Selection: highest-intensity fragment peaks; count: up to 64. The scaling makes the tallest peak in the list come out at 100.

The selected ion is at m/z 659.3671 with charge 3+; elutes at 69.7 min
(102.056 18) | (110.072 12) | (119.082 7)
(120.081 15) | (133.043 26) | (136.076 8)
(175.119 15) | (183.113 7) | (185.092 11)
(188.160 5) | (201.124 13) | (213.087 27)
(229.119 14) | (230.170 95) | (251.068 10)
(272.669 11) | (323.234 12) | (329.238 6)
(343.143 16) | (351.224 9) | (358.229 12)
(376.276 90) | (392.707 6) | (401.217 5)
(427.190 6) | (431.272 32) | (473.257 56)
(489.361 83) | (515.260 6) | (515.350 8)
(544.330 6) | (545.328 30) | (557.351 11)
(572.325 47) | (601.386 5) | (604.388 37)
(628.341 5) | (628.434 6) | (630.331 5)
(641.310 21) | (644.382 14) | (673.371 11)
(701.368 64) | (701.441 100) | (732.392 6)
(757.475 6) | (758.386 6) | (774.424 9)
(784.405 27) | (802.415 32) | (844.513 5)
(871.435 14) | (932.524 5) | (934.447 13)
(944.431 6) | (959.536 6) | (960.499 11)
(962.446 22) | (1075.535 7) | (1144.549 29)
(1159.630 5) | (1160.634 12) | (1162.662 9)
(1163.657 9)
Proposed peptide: (+229.16)-QDVETC(+57.02)LSIPDIK(+229.16)
Match probability: 99%
Modifications: a TMT 6/10/11-plex tag on the N-terminus, carbamidomethylation on C6 and a TMT 6/10/11-plex tag on K13
Elemental formula: C80[13C]8H148N18[15N]2O28S
Calculated mass: 1975.0702 Da
Precursor mass error: +4.7 ppm
Protein match: ADP-ribosylation factor-related protein 1 (Arfrp1, Q8BXL7)
Protein positions: 136-148
Taxon: Mus musculus
Labelled peaks: y4 (701.441); intact tag (230.170); y1 (376.276); y2 (489.361); b4 (701.368); b2 (473.257); b3 (572.325); y3 (604.388); b5 (802.415); b8-H2O (1144.549); b5-H2O (784.405); int PD (213.087); imm. C(cam) (133.043); b6 (962.446); imm. E (102.056); int VE (229.119); int LS (201.124); a6 (934.447); b1 (358.229); a4 (673.371); int PD-CO (185.092); y4 2+ (351.224); a5 (774.424); b7 (1075.535); int LS-H2O (183.113); b6-H2O (944.431); a3 (544.330)

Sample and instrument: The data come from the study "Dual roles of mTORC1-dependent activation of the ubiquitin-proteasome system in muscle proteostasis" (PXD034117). Sampled organism(s): Mus musculus. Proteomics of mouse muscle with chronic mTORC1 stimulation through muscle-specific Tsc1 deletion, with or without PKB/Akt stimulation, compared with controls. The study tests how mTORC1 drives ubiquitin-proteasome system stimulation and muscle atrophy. Conditions of this sample: material: skeletal muscle. Digestion was done with trypsin. MS used: Q Exactive HF.